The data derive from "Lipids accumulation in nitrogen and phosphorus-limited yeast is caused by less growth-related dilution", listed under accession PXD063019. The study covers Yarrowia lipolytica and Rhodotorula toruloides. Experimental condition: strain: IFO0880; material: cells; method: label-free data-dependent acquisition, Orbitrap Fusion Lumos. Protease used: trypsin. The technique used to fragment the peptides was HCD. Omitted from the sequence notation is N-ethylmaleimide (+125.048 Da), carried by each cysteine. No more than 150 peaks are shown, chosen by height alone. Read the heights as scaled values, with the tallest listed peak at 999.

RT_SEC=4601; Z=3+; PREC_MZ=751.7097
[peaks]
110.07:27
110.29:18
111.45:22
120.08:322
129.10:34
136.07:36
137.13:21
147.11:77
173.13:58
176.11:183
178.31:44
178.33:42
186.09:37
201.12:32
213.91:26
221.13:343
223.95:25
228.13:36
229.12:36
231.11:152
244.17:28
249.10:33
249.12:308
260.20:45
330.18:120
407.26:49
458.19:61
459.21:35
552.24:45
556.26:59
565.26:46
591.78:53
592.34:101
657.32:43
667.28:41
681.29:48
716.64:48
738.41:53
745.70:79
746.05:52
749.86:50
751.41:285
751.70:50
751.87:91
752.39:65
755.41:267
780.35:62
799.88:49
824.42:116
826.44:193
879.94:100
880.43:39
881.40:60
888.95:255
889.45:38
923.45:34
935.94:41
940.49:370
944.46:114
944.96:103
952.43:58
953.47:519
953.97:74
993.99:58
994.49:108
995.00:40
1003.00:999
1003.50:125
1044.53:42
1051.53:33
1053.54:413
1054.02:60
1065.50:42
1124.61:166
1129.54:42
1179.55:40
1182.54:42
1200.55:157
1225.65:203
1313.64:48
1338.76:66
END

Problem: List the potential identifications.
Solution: {"FTVEEGDHLTALNAYNAFIK": 0.99}

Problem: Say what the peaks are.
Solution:
y(18) 2+: 1003.00
y(17) 2+: 953.47
y(19) 2+: 1053.54
y(8): 940.49
a(2): 221.13
imm. F: 120.08
b(2): 249.12
y(6): 755.41
y(16) 2+: 888.95
y(11): 1225.65
y(7): 826.44
y(10): 1124.61
b(11): 1200.55
b(2)-H2O: 231.11
y(18) 2+ M+1: 1003.50
b(3)-H2O: 330.18
y(15) 2+: 824.42
y(17)-H2O 2+: 944.46
y(18)-NH3 2+: 994.49
y(5): 592.34
y(16)-H2O 2+: 879.94
parent-H2O 3+: 745.70
y(1): 147.11
y(17) 2+ M+1: 953.97
y(12): 1338.76
b(8) 2+: 458.19
b(19) 2+: 1054.02
b(10)-H2O 2+: 556.26
int. TV-CO: 173.13
y(18)-H2O 2+: 993.99
b(11)-H2O 2+: 591.78
y(13) 2+: 738.41
parent-NH3 3+: 746.05
b(14) 2+: 749.86
y(3): 407.26
b(12): 1313.64
b(10) 2+: 565.26
y(2): 260.20
b(12) 2+: 657.32
b(11)-H2O: 1182.54
y(19)-H2O 2+: 1044.53
b(10): 1129.54
y(18)-NH3 2+ M+1: 995.00
y(16)-NH3 2+: 880.43
y(16) 2+ M+1: 889.45
int. NA: 186.09
int. LN: 228.13
int. VE: 229.12
imm. Y: 136.07
b(4)-H2O: 459.21
y(8)-NH3: 923.45
y(1)-H2O: 129.10
int. TV: 201.12
imm. H: 110.07

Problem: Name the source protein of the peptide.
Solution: RNA helicase (RHTO0S_15e03466g, A0A061BD81, Rhodotorula toruloides), residues 560 to 579 (shared; other genes: 1).